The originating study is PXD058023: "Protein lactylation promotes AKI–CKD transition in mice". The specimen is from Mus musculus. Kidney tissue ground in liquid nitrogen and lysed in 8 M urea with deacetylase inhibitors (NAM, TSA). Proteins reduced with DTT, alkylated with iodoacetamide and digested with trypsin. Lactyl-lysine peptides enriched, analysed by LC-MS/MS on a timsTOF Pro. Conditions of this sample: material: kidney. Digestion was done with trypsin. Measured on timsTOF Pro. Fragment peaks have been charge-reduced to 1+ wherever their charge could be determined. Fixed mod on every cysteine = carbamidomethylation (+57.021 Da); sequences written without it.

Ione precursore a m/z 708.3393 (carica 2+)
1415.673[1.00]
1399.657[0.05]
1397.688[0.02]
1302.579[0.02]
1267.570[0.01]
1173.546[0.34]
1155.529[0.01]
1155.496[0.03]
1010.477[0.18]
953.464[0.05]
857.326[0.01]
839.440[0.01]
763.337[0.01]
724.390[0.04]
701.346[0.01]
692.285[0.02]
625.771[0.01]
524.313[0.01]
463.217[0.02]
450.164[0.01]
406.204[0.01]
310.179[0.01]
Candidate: LEYGDNAEK[+86.0368]YK
Certainty: good
Lower-ranked matches: none found
Molecular formula: C63H94N14O23; Explained intensity: 91%; Cleavages seen: 8 of 10; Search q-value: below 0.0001; Taxon: Mus musculus; Measured neutral mass: 1414.664 Da
Peaks accounted for:
* 310.179 = y2
* 406.204 = b3
* 450.164 = int YGDN
* 463.217 = b4
* 524.313 = y3
* 692.285 = b6
* 724.390 = y5
* 763.337 = b7
* 953.464 = y7
* 1010.477 = y8
* 1155.529 = y9-H2O
* 1173.546 = y9
* 1302.579 = y10
* 1415.673 = parent